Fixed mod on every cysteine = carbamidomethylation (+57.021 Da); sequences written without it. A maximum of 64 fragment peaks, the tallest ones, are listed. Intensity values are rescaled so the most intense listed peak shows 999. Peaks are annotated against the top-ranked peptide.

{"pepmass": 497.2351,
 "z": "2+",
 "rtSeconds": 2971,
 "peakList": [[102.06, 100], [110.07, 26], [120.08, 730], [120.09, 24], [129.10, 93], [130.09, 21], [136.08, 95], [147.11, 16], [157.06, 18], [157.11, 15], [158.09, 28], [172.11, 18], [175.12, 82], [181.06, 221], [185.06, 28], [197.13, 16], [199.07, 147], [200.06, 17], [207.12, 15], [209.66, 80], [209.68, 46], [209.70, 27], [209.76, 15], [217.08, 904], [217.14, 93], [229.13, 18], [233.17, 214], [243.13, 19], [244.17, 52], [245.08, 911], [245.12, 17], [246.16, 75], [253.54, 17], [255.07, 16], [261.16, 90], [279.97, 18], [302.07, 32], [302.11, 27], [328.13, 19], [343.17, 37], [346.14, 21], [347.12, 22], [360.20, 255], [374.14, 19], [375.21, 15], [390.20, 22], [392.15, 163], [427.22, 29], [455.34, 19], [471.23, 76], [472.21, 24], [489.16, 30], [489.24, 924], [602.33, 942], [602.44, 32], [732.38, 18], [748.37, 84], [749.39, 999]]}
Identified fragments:
m/z 749.39: y(6)
m/z 602.33: y(5)
m/z 489.24: y(4)
m/z 245.08: b(2)
m/z 217.08: a(2)
m/z 120.08: F immonium
m/z 360.20: y(3)
m/z 233.17: FL-28 internal
m/z 392.15: b(3)
m/z 102.06: E immonium
m/z 261.16: FL internal
m/z 175.12: y(1)
m/z 471.23: y(4)-18
m/z 246.16: y(2)
m/z 343.17: y(3)-17
m/z 158.09: y(1)-17
m/z 472.21: y(4)-17
m/z 390.20: EFL internal
m/z 243.13: LE internal
m/z 374.14: b(3)-18
m/z 732.38: y(6)-17
m/z 229.13: y(2)-17
m/z 245.12: y(4)^2+
m/z 375.21: y(6)^2+
m/z 157.11: y(1)-18
Peptide matches: {"DEFLENAR": "99%"}
Elemental formula: C42H64N12O16; Calculated monoisotopic mass: 992.4563 Da; Mass error: -0.7 ppm; Matched intensity: 82%; Organism: Arabidopsis thaliana; Precursor neutral mass: 992.456 Da; Order taken from the database: D1-E2

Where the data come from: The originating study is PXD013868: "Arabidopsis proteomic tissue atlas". Sample organism: Arabidopsis thaliana. Conditions of this sample: strain: Columbia-0; genotype: wild type. For digestion, trypsin was used. Run on Q Exactive HF, fragmented with HCD.